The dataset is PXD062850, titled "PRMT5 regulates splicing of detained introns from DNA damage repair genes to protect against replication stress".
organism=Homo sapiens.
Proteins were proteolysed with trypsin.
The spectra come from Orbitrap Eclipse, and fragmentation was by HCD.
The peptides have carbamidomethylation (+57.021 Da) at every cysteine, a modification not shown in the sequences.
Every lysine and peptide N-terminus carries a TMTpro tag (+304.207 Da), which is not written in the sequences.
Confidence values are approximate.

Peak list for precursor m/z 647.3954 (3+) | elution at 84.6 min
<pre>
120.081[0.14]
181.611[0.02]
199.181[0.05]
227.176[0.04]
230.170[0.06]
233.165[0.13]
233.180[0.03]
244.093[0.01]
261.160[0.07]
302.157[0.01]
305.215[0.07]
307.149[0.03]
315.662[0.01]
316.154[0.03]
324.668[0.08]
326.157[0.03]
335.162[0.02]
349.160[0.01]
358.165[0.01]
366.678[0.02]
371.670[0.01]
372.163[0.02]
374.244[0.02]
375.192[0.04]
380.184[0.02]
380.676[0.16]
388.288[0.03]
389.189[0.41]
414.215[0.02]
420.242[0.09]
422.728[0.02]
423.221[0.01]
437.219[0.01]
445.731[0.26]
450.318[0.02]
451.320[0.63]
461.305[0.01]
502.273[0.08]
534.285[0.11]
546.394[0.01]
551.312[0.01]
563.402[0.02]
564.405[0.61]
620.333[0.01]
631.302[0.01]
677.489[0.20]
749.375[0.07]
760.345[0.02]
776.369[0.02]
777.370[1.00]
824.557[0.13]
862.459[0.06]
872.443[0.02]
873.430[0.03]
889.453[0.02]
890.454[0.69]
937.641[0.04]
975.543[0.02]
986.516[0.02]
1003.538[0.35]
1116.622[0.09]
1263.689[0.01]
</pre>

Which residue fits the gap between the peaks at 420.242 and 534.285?
Observed difference: 114.043. Matching residue: asparagine (N). Residue mass: 114.043.

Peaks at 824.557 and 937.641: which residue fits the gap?
They sit 113.084 apart, and that matches leucine or isoleucine (L/I) (residue mass 113.084).

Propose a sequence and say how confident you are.
DNNELLLFILK
Certainty: 99%

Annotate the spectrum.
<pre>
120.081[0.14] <imm F>
181.611[0.02] <?>
199.181[0.05] <internal-LL-28>
227.176[0.04] <internal-LL>
230.170[0.06] <?>
233.165[0.13] <internal-LF-28>
233.180[0.03] <?>
244.093[0.01] <internal-NE>
261.160[0.07] <internal-LF>
302.157[0.01] <?>
305.215[0.07] <cleaved tag>
307.149[0.03] <?>
315.662[0.01] <?>
316.154[0.03] <?>
324.668[0.08] <?>
326.157[0.03] <?>
335.162[0.02] <?>
349.160[0.01] <?>
358.165[0.01] <?>
366.678[0.02] <?>
371.670[0.01] <?>
372.163[0.02] <?>
374.244[0.02] <internal-LLF>
375.192[0.04] <?>
380.184[0.02] <?>
380.676[0.16] <?>
388.288[0.03] <?>
389.189[0.41] <?>
414.215[0.02] <?>
420.242[0.09] <b1>
422.728[0.02] <?>
423.221[0.01] <?>
437.219[0.01] <?>
445.731[0.26] <?>
450.318[0.02] <?>
451.320[0.63] <y1>
461.305[0.01] <?>
502.273[0.08] <?>
534.285[0.11] <b2>
546.394[0.01] <y2-18>
551.312[0.01] <?>
563.402[0.02] <?>
564.405[0.61] <y2>
620.333[0.01] <a3>
631.302[0.01] <b3-17>
677.489[0.20] <y3>
749.375[0.07] <a4>
760.345[0.02] <b4-17>
776.369[0.02] <?>
777.370[1.00] <b4>
824.557[0.13] <y4>
862.459[0.06] <a5>
872.443[0.02] <b5-18>
873.430[0.03] <b5-17>
889.453[0.02] <?>
890.454[0.69] <b5>
937.641[0.04] <y5>
975.543[0.02] <a6>
986.516[0.02] <b6-17>
1003.538[0.35] <b6>
1116.622[0.09] <b7>
1263.689[0.01] <b8>
</pre>

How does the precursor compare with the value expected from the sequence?
The calculated value is m/z 647.3953, and the resulting error is +0.2 ppm.

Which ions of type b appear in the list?
b1, b2, b4, b5, b6, b7 and b8.